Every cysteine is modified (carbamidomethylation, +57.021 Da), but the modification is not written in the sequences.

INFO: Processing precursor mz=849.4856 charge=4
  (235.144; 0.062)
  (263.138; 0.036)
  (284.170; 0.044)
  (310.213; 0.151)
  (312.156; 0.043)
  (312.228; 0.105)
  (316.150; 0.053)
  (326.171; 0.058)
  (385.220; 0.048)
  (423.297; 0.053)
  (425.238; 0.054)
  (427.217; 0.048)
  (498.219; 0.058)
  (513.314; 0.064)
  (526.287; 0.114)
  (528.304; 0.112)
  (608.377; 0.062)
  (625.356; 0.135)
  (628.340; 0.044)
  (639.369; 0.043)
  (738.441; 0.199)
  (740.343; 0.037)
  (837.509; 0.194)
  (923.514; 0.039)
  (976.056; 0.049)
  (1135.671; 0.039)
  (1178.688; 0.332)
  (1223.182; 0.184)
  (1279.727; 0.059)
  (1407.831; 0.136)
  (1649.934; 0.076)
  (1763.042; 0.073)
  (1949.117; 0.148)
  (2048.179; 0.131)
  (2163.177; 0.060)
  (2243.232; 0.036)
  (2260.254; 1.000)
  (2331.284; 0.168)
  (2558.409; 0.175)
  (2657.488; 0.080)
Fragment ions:
y2 +HK: 284.170
y3 +T: 385.220
y4 +K: 513.314
y5 +D: 628.340
y10: 1178.688
y12 +TK: 1407.831
y15 +IEI: 1763.042
y17 +GE: 1949.117
y18 +V: 2048.179
y20 +PD: 2260.254
y21 +A: 2331.284
y22^2+ +N: 1223.182
y23 +L: 2558.409
y24 +V: 2657.488
b3 +IVV: 312.228
b5 +TD: 528.304
b6 +P: 625.356
b7 +I: 738.441
b8 +V: 837.509
b11 +LNA: 1135.671
y20-NH3: 2243.232
PIV internal: 310.213
PDV internal: 312.156
VTD internal: 316.150
DPI internal: 326.171
PIVL internal: 423.297
DPIV internal: 425.238
TDPI internal: 427.217
PDVGE internal: 498.219
PIVLNA internal: 608.377
Rank 1: IVVTDPIVLNAPDVGEIEITKPINLIDKTHK
Assignment confidence: 99%
Elemental formula: C154H260N38O47
Theoretical neutral mass: 3393.9123 Da
Mass error: +0.3 ppm
Bonds covered: 17 of 30
Source protein: Uncharacterized protein (NVIE_001500, A0A060HFG1)
Protein's organism: Nitrososphaera viennensis
Measured neutral mass: 3393.913 Da

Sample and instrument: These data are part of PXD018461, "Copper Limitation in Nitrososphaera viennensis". Sample: Nitrososphaera viennensis EN76. Recorded for this sample: strain: EN76; material: cells; treatment: copper limitation (TETA chelator); time: 13 days; extract: TRIzol protein extract. The protease here was trypsin. Mass spectrometer used: Q Exactive Plus. These are deconvoluted peaks, so an ion of higher charge, the precursor included, can appear at its 1+ m/z.